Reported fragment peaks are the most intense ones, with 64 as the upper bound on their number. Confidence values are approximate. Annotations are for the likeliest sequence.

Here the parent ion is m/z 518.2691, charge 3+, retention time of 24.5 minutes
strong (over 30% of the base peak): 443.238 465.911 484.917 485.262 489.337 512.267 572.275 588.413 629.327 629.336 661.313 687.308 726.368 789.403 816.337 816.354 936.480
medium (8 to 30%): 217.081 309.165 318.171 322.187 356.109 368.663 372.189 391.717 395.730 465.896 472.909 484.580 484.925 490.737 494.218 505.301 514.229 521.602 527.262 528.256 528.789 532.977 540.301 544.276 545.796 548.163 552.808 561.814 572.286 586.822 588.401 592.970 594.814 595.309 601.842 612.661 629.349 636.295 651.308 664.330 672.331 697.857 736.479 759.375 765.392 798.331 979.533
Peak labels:
661.31	y5
789.40	y6 +K
936.48	y7 +F
629.34	y10++ +AIH
697.86	y11++ +H
726.37	y12++ +G
484.58	y12+++
309.17	b6++
512.27	parent-H2O+++
First choice: TGHAIHFKEDELR
Confidence: 99%
Modified residues: none
Chemical formula: C68H105N21O21
Calculated mass: 1551.7794 Da
Error: +3.9 ppm
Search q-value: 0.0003
Protein: DNA topoisomerase (ATP-hydrolyzing) (NEF87_004585, A0ABY6HXQ4)
Organism: Candidatus Lokiarchaeum
Precursor neutral mass: 1551.785 Da

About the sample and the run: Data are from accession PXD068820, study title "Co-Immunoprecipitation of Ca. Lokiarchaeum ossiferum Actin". The sample was taken from Candidatus Lokiarchaeum ossiferum. Recorded for this sample: material: formaldehyde-crosslinked cell lysate; treatment: anti-Lokiactin antibody pull-down; extract: immunoprecipitation, on-bead digest. The peptides result from digestion with trypsin. Data acquired on timsTOF HT.